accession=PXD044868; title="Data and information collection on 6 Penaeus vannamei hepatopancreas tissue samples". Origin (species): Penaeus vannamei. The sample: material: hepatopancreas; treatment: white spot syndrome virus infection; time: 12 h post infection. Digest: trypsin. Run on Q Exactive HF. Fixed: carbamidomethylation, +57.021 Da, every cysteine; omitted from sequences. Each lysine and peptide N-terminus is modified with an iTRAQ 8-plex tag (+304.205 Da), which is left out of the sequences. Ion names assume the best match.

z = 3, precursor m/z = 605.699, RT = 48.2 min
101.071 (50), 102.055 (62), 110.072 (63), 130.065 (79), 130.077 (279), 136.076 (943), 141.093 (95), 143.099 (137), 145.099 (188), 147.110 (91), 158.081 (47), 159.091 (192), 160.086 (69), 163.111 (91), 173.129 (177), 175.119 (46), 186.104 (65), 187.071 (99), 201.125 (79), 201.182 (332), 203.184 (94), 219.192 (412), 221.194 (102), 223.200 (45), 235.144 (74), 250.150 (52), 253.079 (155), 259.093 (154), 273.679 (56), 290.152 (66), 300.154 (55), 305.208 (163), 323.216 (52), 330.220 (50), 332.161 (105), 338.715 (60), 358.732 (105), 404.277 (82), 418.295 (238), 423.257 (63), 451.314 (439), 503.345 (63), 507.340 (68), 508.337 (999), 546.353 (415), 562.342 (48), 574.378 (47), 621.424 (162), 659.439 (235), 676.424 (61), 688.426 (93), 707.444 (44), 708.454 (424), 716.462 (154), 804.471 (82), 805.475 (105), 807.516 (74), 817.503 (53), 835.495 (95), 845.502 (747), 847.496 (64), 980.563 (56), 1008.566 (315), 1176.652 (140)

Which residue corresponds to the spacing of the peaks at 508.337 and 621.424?
gap=113.087; residue=leucine or isoleucine (L/I); residue mass=113.084

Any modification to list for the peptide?
No modifications to list.

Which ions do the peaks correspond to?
{"y1": 451.31, "y2": 508.34, "y3": 621.42, "y4": 708.45, "y5": 807.52, "b1": 418.30, "b2": 546.35, "b3": 659.44, "b4": 716.46, "b5": 845.50, "b6": 1008.57, "b8-H2O": 1176.65, "a5": 817.50, "a6": 980.56, "internal GE": 187.07, "internal IGE": 300.15, "immonium Q": 101.07, "immonium E": 102.06, "immonium Y": 136.08}

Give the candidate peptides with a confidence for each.
LQIGEYVSLGK
Estimated probability: 99%

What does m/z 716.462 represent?
m/z 716.462 is labelled b4, which refers to the first 4 residues (LQIG), charge 1+.

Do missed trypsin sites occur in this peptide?
Missed cleavages: none.

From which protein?
long-chain-fatty-acid--CoA ligase (C7M84_021341, A0A3R7PWQ1), residues 524 to 534.